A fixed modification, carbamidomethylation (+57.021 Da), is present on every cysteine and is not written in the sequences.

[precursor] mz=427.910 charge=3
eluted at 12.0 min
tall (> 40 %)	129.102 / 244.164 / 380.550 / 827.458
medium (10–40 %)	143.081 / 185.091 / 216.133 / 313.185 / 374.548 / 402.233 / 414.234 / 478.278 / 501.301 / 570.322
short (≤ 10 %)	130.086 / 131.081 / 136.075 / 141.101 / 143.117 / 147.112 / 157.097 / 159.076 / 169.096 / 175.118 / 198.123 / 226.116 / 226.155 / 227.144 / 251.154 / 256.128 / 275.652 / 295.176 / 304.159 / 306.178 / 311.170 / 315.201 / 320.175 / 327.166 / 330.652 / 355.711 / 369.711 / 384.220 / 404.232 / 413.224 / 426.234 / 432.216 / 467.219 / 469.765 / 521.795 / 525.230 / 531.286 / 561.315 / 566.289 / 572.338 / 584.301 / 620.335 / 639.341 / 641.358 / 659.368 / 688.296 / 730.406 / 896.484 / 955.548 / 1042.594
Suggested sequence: AAPSKPASAVSAPK
Assignment confidence: almost certain, 99%
PTMs: none | Molecular formula: C56H96N16O18 | Calculated monoisotopic mass: 1280.7089 Da | Backbone bonds with an ion: 13 of 13 | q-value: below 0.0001 | Observed mass: 1280.708 Da | Order not shown by the fragments: none
Peak labels: y1 (147.112), y2 (244.164), y3 (315.201), y4 (402.233), y5 (501.301), y5++ (251.154), y6 (572.338), y7 (659.368), y8 (730.406), y9 (827.458), y9++ (414.234), y10 (955.548), y10++ (478.278), y11 (1042.594), y11++ (521.795), y12++ (570.322), y12+++ (380.550), y13+++ (404.232), b2 (143.081), b4 (327.166), y1-H2O (129.102), y1-NH3 (130.086), y2-H2O (226.155), y4-H2O (384.220), y7-H2O (641.358), y10-NH3++ (469.765), y12-H2O++ (561.315), internal AS-CO (131.081), internal AP-CO (141.101), internal PS-CO (157.097), internal AS (159.076), internal AP (169.096), internal PS (185.091), internal SK-H2O (198.123), internal SK (216.133), internal APS (256.128), internal PSK-H2O (295.176), internal PSK (313.185), internal PASAV (426.234)

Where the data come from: The sample material stems from Caenorhabditis elegans. Sample conditions: material: embryos; treatment: heat stress (26 °C); extract: GFP-Trap immunoprecipitation. Enzyme used for proteolysis: trypsin. Peptides were fragmented with HCD and the spectra were recorded on Orbitrap Exploris 480.